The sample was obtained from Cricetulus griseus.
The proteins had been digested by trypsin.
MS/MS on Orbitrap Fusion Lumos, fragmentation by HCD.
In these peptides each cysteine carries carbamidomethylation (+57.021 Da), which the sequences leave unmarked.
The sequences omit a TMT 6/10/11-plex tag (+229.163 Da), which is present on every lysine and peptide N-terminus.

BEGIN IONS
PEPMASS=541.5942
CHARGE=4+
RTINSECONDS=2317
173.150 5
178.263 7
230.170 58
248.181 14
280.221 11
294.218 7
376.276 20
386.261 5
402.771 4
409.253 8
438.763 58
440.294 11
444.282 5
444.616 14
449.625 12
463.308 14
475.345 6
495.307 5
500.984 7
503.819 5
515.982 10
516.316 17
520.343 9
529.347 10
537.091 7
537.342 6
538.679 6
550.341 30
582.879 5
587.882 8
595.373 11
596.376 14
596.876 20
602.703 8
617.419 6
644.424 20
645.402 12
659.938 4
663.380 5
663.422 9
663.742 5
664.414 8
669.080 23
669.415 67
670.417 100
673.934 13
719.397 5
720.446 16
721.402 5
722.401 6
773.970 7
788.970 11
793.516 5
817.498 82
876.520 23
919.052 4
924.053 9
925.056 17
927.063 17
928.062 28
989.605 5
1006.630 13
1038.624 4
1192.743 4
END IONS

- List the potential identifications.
  KSSDIKPGLSSK
Match confidence: 0.99

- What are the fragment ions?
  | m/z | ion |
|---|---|
| 376.28 | y(1)+ |
| 463.31 | y(2)+ |
| 550.34 | y(3)+ |
| 663.42 | y(4)+ |
| 720.45 | y(5)+ |
| 817.50 | y(6)+ |
| 409.25 | y(6)++ |
| 587.88 | y(7)++ |
| 644.42 | y(8)++ |
| 788.97 | y(11)++ |
| 294.22 | b(1)++ |
| 876.52 | b(4)+ |
| 438.76 | b(4)++ |
| 989.61 | b(5)+ |
| 495.31 | b(5)++ |
| 673.93 | b(6)++ |
| 449.63 | b(6)+++ |
| 500.98 | b(8)+++ |
| 538.68 | b(9)+++ |
| 537.09 | precursor-H2O++++ |
| 537.34 | precursor-NH3++++ |
| 230.17 | whole tag |